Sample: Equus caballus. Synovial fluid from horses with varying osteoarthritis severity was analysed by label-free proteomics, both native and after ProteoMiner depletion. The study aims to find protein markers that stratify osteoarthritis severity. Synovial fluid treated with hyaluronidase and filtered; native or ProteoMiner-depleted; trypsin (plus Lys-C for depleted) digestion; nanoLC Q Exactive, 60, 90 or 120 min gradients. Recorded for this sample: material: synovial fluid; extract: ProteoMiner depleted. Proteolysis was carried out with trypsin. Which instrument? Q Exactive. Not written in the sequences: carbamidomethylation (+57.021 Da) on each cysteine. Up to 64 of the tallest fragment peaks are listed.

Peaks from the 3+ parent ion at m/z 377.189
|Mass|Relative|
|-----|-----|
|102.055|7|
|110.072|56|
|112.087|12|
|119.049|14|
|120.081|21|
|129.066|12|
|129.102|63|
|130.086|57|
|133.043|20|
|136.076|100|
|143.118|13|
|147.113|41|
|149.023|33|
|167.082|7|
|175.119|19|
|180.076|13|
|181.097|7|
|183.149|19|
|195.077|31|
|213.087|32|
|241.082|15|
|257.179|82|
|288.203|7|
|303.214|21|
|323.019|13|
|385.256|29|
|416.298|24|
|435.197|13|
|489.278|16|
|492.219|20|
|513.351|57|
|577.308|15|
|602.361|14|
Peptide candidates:
  DPM[+15.9949]CPLPKR (80%)
  DPM[+15.9949]CPPLKR (5%)
  something else (15%)
Marked peaks for the first candidate: y1+ (175.119), y2+ (303.214), y4+ (513.351), y4++ (257.179), b2+ (213.087), b2-H2O+ (195.077), imm. R-NH3 (112.087), imm. C(cam) (133.043)